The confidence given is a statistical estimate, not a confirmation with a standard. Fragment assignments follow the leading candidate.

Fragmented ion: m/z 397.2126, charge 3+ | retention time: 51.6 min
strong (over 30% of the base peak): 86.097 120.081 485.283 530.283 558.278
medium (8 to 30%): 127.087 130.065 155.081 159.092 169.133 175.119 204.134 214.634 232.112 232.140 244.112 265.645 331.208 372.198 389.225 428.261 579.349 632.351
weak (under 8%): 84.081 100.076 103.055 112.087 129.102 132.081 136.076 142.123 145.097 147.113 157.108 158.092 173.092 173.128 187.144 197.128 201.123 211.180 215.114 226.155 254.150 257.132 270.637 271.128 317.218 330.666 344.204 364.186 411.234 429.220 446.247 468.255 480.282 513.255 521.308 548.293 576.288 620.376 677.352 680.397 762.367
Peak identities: 175.119 (y1 +R) | 232.140 (y2 +G) | 331.208 (y3 +V) | 428.261 (y4 +P) | 214.634 (y4²⁺) | 485.283 (y5 +G) | 632.351 (y6 +F) | 372.198 (b3 +RTN) | 558.278 (b4 +W) | 762.367 (b6 +FG) | 157.108 (y1-H2O) | 158.092 (y1-NH3) | 215.114 (y2-NH3) | 411.234 (y4-NH3) | 468.255 (y5-NH3) | 270.637 (b4-H2O²⁺) | 271.128 (b4-NH3²⁺) | 344.204 (a3) | 530.283 (a4) | 127.087 (GP-CO internal) | 155.081 (GP internal) | 169.133 (PV-CO internal) | 197.128 (PV internal) | 254.150 (GPV internal) | 112.087 (immonium R-NH3) | 120.081 (immonium F) | 159.092 (immonium W)
Leading candidate: RTNWFGPVGR
How sure: secure, 99%
Modifications: none
Theoretical neutral mass: 1188.6152 Da
Mass error: +0.6 ppm
Explained intensity: 64%
Bonds covered: 7 of 9
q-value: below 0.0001
Protein match: Dimethylglycine dehydrogenase, mitochondrial (dmgdh, A0A8C4DC00)
Residues: 516-525
Observed mass: 1188.616 Da
Stretches of unproven order: R1-N3

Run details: The biological source of the sample is Dicentrarchus labrax. The digestion used trypsin. The mass spectrometer was Q Exactive.